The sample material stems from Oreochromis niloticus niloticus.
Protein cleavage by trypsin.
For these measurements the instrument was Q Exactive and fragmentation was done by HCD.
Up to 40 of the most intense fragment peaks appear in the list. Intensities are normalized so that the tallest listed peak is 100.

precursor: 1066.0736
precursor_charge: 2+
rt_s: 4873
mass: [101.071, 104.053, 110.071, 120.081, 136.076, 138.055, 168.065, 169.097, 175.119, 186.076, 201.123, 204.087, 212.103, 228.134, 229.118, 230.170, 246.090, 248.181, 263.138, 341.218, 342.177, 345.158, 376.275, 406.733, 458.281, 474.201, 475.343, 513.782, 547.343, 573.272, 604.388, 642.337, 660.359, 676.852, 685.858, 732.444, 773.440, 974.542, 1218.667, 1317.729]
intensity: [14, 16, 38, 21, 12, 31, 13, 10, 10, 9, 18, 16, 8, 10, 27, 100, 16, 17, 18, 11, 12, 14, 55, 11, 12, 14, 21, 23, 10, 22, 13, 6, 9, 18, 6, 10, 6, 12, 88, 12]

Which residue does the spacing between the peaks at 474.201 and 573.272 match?
Here the gap is 99.071, a match for valine (V) with its residue mass of 99.068.

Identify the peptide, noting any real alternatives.
DIMNVQLVPFGNAQEVK(+229.16)
Confidence in the match: 0.99

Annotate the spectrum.
101.071  imm Q
104.053  imm M
120.081  imm F
201.123  a2
228.134  int VQ
229.118  b2
230.170  intact tag
246.090  int MN
341.218  int VQL
342.177  int NVQ
345.158  int MNV
376.275  y1
474.201  b4
475.343  y2
573.272  b5
604.388  y3
732.444  y4
974.542  y7
1218.667  y9
1317.729  y10

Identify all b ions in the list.
b2, b4 and b5.

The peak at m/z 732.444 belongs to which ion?
m/z 732.444 is assigned as y4, that is, the last 4 residues (QEVK), charge 1+.

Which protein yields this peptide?
Gamma-interferon-inducible lysosomal thiol reductase (A0A088PYZ7), residues 90 to 106.

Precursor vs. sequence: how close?
The theoretical value, m/z 1066.0746, yields a relative error of -0.9 ppm.